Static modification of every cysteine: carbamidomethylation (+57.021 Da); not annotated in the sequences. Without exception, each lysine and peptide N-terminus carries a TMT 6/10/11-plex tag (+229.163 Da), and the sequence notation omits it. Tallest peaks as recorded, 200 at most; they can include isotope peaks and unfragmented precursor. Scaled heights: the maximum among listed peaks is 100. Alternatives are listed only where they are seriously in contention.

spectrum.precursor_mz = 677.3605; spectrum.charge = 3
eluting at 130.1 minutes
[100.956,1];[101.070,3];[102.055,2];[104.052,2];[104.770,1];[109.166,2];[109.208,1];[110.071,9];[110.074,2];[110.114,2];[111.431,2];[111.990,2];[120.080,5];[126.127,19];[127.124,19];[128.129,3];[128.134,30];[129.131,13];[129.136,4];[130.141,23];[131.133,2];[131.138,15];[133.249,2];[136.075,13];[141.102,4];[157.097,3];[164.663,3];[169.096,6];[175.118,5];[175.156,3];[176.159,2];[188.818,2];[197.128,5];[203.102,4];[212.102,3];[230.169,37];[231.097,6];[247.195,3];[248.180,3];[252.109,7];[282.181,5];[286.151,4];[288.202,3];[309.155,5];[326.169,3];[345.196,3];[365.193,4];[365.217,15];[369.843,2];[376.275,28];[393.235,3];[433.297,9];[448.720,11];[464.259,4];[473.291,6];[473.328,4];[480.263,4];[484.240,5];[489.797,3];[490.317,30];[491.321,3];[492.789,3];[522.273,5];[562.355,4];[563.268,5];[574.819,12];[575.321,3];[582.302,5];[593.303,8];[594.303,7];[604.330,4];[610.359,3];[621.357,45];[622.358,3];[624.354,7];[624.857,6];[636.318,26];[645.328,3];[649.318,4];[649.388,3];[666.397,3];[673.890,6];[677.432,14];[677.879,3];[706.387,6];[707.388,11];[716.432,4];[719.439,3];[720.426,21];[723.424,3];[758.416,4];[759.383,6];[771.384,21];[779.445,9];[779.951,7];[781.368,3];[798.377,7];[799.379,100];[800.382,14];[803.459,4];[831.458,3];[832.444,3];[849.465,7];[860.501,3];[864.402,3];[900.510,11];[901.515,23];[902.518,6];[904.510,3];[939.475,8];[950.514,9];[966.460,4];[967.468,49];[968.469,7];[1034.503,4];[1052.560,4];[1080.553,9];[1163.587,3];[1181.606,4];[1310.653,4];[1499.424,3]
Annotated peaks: 376.275 y(1) +K, 490.317 y(2) +N, 621.357 y(3) +M, 720.426 y(4) +V, 849.465 y(5) +E, 950.514 y(6) +T, 393.235 b(1) +Y, 522.273 b(2) +E, 636.318 b(4) +GG, 799.379 b(5) +Y, 967.468 b(7) +PA, 1080.553 b(8) +L, 1181.606 b(9) +T, 1310.653 b(10) +E, 473.291 y(2)-NH3, 604.330 y(3)-NH3, 831.458 y(5)-H2O, 832.444 y(5)-NH3, 781.368 b(5)-H2O, 1163.587 b(9)-H2O, 771.384 a(5), 939.475 a(7), 1052.560 a(8), 141.102 internal PA-CO, 169.096 internal PA, 203.102 internal TE-CO, 231.097 internal TE, 282.181 internal PAL, 102.055 E immonium, 104.052 M immonium, 136.075 Y immonium, 230.169 intact tag, 126.127 reporter ion, 127.124 reporter ion, 128.129 reporter ion, 128.134 reporter ion, 129.131 reporter ion, 129.136 reporter ion, 130.141 reporter ion, 131.133 reporter ion, 131.138 reporter ion, 491.321 y(2) 13C, 622.358 y(3) 13C, 800.382 b(5) 13C, 968.469 b(7) 13C
Sequence: YEGGYPALTEVMNK (99%)
Modified residues: only the fixed ones | Formula: C86[13C]8H146N18[15N]2O27S | Mass error: +0.0 ppm | Matched intensity: 63% | Bond coverage: 11 of 13 | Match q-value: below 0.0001 | Source protein: NIPSNAP domain-containing protein (NIPSNAP2, A0ABI7XNY6) | Residues: 130-143 | Protein's organism: Felis catus

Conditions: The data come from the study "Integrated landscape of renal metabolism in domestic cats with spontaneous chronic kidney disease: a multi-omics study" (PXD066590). Taxonomy: Felis catus. Sample details: material: kidney cortex. Proteins were subjected to digestion with trypsin. The instrument used was Orbitrap Fusion Lumos.